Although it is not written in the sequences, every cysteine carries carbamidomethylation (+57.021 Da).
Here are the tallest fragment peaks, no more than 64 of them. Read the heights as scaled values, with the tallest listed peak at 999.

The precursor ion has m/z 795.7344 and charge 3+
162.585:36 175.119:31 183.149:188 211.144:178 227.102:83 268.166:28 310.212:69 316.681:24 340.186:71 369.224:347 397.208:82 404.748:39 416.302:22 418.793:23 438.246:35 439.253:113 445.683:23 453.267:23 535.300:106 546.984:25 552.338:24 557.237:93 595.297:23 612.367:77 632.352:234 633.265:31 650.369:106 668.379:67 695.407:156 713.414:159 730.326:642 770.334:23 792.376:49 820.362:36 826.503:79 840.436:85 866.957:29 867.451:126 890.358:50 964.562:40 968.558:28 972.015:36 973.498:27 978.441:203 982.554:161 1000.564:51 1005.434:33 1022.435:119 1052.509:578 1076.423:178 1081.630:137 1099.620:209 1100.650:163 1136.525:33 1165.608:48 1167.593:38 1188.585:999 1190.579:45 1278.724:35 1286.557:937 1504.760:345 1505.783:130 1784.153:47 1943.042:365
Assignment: KQELLTISSVPLGECPPS[Phospho]PPR (very strong, 99%)
Elemental formula: C101H170N27O35PS | Explained intensity: 65% | Backbone bonds with an ion: 11 of 20 | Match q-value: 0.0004 | Neutral mass: 2384.181 Da
Peaks accounted for: y1 = 175.12; int. PL-CO = 183.15; int. PL = 211.14; int. PLG = 268.17; int. VPL = 310.21; y6-H3PO4++ = 316.68; y3 = 369.22; int. PLGE = 397.21; b7-H2O++ = 404.75; y4-H3PO4 = 438.25; y7++ = 445.68; y5-H3PO4 = 535.30; int. PLGEC = 557.24; b5 = 612.37; y6-H3PO4 = 632.35; y5 = 633.27; b6-H2O = 695.41; b6 = 713.41; y6 = 730.33; y7-H3PO4 = 792.38; b7 = 826.50; y7 = 890.36; y9-H3PO4 = 978.44; b9-H2O = 982.55; b9 = 1000.56; y9 = 1076.42; b10-H2O = 1081.63; b10 = 1099.62; y11-H3PO4 = 1188.59; y11 = 1286.56
Probably mixed in: YASICQQNGIVPIVEPEILPDGDHDLKR [z=4] - y5 = 668.38; y7 = 840.44; b9 = 1022.44; y9 = 1052.51

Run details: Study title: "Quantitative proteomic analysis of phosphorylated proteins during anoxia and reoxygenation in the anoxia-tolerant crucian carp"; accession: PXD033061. Sample: Carassius carassius. For digestion, trypsin was used. MS/MS acquired on Q Exactive.